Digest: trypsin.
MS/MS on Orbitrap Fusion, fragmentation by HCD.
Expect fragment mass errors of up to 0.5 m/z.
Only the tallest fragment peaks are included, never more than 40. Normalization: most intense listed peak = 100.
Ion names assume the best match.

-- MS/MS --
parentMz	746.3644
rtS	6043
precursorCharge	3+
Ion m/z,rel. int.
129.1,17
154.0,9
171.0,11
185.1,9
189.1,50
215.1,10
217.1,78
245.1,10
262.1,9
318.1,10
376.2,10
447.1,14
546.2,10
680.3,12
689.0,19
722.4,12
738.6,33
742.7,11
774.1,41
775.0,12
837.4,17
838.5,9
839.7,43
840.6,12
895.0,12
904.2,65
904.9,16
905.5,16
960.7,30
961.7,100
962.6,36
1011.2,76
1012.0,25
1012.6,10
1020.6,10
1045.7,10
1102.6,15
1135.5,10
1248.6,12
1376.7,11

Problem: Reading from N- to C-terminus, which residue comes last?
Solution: Lysine, K.

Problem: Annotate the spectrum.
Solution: 262.1 [y2], 905.5 [y7], 1020.6 [y8], 1135.5 [y9], 1248.6 [y10], 1376.7 [y11], 689.0 [y11++], 738.6 [y12++], 774.1 [y13++], 839.7 [y14++], 904.2 [y15++], 961.7 [y16++], 1011.2 [y17++], 217.1 [b2], 1102.6 [b10], 129.1 [y1-H2O], 245.1 [y2-NH3], 895.0 [y15-H2O++], 189.1 [a2]

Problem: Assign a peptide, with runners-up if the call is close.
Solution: SEVDEMAVQLDDVFRQLDK
Match confidence: 99%
Lower-ranked matches: -

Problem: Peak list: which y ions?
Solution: y2, y7, y8, y9, y10, y11, y12, y13, y14, y15, y16 and y17.

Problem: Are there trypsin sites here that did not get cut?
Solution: The chain stayed uncut after R15, which makes 1.